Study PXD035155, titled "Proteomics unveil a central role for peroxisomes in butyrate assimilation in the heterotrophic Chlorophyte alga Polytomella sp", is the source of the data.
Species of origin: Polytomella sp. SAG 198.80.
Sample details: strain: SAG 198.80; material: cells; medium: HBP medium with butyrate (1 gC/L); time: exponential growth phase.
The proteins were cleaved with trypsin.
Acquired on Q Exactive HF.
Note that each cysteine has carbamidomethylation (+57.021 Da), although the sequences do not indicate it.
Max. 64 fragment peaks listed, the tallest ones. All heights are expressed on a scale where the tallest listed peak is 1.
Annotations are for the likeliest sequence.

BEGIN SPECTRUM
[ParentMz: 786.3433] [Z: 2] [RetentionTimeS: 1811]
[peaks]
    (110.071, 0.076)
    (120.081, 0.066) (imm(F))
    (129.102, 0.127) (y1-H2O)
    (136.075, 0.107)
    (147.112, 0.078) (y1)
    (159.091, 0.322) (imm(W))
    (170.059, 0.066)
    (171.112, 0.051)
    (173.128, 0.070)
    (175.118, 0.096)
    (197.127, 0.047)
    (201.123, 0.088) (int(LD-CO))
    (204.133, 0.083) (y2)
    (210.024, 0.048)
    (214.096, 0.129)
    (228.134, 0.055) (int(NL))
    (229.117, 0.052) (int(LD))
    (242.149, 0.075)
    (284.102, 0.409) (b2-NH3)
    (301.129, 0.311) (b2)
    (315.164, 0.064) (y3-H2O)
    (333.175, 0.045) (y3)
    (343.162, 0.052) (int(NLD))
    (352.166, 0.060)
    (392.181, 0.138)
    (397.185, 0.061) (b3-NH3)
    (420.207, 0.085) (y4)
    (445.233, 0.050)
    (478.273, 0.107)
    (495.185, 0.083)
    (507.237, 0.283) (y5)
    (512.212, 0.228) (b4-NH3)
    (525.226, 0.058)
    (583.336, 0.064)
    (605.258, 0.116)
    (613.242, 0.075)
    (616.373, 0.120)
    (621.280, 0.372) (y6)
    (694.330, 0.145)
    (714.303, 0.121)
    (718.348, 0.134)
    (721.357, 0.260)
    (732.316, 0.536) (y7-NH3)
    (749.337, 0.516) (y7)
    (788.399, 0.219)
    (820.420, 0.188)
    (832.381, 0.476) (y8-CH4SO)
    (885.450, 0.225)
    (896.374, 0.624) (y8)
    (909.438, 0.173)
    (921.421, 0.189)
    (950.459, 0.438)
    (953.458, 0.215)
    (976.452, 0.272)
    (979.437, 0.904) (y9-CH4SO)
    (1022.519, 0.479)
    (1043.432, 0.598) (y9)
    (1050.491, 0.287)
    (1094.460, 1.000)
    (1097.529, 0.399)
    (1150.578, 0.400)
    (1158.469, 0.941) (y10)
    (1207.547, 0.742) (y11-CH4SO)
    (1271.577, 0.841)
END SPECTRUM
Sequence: WNLDFM(+15.99)QNSSEGK (prob. 99%)
Modified residues: oxidation on M6
Error: -0.1 ppm
Precursor neutral mass: 1570.672 Da
Residues whose order the peaks leave open: W1-N2